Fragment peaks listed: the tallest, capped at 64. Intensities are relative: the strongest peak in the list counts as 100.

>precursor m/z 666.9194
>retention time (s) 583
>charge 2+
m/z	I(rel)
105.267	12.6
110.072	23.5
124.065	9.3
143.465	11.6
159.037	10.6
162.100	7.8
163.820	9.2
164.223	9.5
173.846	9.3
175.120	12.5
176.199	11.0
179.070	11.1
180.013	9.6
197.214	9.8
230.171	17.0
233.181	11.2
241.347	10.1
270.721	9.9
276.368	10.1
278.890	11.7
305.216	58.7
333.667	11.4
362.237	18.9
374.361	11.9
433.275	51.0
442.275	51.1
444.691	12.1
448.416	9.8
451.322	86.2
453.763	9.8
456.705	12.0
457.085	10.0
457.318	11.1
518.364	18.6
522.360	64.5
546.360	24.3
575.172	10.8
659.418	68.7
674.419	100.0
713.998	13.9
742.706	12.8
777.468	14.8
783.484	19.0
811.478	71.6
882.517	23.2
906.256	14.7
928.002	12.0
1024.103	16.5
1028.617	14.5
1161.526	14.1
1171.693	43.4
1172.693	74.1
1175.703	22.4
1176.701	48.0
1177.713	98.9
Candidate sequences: {"[+304.2071]-GALQHAK[+304.2071]": "almost certain"}
Calculated mass: 1331.8171 Da
Error: +5.4 ppm
Intensity explained: 49%
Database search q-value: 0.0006
Taxon: Mus musculus
Neutral mass: 1331.824 Da
Order not fixed by the main ion series: none
Peak labels:
110.072,immonium H
305.216,intact tag
362.237,b1
433.275,b2
442.275,y5-NH3++
451.322,y1
518.364,a3
522.360,y2
546.360,b3
659.418,y3
674.419,b4
783.484,a5
811.478,b5
882.517,b6

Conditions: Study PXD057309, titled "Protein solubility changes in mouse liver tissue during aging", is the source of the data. Organism(s): Mus musculus. Sample conditions: run type: fraction series; material: liver; fraction: 48. Digest: trypsin. Data were collected with HCD fragmentation on Orbitrap Exploris 480.